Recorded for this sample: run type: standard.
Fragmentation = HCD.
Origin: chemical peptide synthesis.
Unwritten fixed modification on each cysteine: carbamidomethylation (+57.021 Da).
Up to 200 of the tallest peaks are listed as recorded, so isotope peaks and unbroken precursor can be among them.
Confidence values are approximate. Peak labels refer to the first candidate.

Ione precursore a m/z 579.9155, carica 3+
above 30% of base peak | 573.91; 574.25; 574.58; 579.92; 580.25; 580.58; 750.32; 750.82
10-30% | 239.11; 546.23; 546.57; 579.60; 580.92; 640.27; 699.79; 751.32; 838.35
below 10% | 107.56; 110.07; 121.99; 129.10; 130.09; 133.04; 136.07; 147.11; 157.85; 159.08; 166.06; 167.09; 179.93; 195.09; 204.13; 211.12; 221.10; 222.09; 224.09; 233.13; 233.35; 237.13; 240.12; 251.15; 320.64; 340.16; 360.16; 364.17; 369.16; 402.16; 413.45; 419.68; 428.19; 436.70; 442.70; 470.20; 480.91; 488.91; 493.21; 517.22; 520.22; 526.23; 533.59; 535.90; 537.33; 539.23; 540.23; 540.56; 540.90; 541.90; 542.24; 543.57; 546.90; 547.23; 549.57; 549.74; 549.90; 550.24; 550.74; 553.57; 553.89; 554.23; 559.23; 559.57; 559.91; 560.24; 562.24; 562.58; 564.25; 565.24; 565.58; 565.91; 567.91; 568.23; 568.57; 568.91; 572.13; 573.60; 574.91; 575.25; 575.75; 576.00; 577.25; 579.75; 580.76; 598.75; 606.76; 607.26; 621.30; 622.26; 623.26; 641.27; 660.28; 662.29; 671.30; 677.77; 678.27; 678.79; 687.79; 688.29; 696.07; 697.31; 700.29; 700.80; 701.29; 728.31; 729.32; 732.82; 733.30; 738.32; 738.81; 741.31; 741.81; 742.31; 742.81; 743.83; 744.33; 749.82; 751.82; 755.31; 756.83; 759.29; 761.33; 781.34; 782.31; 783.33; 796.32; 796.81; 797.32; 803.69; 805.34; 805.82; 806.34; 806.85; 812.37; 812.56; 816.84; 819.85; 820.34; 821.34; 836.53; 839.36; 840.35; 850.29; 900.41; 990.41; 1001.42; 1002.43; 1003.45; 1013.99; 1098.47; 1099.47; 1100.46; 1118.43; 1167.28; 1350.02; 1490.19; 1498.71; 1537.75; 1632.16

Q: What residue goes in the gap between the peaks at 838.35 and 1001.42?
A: The spacing comes out at 163.07. That corresponds to tyrosine (Y), residue mass 163.06.

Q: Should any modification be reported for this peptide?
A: No, nothing to report.

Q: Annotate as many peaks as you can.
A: 147.11 y1 | 204.13 y2 | 364.17 y3 | 493.21 y4 | 621.30 y5 | 781.34 y6 | 838.35 y7 | 419.68 y7 2+ | 1001.42 y8 | 1098.47 y9 | 549.74 y9 2+ | 606.76 y10 2+ | 699.79 y12 2+ | 750.32 y13 2+ | 546.23 y14 3+ | 239.11 b2 | 340.16 b3 | 526.23 b5 | 640.27 b6 | 320.64 b6 2+ | 369.16 b7 2+ | 687.79 b12 2+ | 796.32 b14 2+ | 129.10 y1-H2O | 130.09 y1-NH3 | 820.34 y7-H2O | 741.31 y13-H2O 2+ | 741.81 y13-NH3 2+ | 221.10 b2-H2O | 622.26 b6-H2O | 360.16 b7-H2O 2+ | 470.20 b9-H2O 2+ | 678.79 b12-H2O 2+ | 759.29 b13-NH3 2+ | 211.12 a2 | 573.91 parent-H2O 3+ | 574.25 parent-NH3 3+ | 579.92 parent 3+ | 159.08 internal TG | 402.16 internal TGEN | 110.07 immonium H | 133.04 immonium C(cam) | 136.07 immonium Y | 240.12 b2 iso1 | 546.57 y14 3+ iso1 | 546.90 y14 3+ iso2 | 547.23 y14 3+ iso3 | 550.24 y9 2+ iso1 | 550.74 y9 2+ iso2 | 574.58 parent-NH3 3+ iso1 | 574.91 parent-NH3 3+ iso2 | 580.25 parent 3+ iso1 | 580.58 parent 3+ iso2 | 580.92 parent 3+ iso3 | 607.26 y10 2+ iso1 | 623.26 b6-H2O iso1 | 641.27 b6 iso1 | 688.29 b12 2+ iso1 | 700.29 y12 2+ iso1 | 700.80 y12 2+ iso2 | 701.29 y12 2+ iso3 | 742.31 y13-NH3 2+ iso1 | 742.81 y13-NH3 2+ iso2 | 750.82 y13 2+ iso1 | 751.32 y13 2+ iso2 | 751.82 y13 2+ iso3 | 796.81 b14 2+ iso1 | 797.32 b14 2+ iso2 | 821.34 y7-H2O iso1 | 839.36 y7 iso1 | 1002.43 y8 iso1 | 1099.47 y9 iso1

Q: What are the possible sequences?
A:
- THTGENPYGCKECGK: 0.99